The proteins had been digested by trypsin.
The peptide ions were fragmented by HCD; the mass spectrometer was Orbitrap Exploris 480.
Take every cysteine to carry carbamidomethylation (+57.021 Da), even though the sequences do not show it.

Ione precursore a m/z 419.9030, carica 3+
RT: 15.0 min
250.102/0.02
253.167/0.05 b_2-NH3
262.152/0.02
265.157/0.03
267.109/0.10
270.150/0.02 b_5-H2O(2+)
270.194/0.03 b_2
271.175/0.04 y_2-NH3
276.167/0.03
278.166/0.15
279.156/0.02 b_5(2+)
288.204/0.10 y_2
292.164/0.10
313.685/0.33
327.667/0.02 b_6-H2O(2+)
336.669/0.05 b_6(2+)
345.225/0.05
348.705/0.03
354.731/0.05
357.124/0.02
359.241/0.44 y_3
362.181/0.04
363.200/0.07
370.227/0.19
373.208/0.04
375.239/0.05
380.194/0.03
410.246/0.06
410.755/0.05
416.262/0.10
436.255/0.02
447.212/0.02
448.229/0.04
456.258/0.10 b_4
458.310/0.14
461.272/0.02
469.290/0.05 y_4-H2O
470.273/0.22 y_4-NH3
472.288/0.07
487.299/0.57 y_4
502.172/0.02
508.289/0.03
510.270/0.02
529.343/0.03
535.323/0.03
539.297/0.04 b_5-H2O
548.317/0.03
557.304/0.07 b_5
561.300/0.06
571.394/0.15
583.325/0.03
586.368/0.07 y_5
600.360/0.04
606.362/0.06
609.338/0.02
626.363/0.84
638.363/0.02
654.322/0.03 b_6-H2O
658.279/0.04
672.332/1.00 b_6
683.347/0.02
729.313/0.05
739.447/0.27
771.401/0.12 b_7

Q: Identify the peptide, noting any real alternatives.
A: LRADTDVQALR
How sure: almost certain, 99%

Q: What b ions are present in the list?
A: b2, b4, b5, b6 and b7.

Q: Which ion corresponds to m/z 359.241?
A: The ion y_3 accounts for m/z 359.241: the last 3 residues (ALR), charge 1+.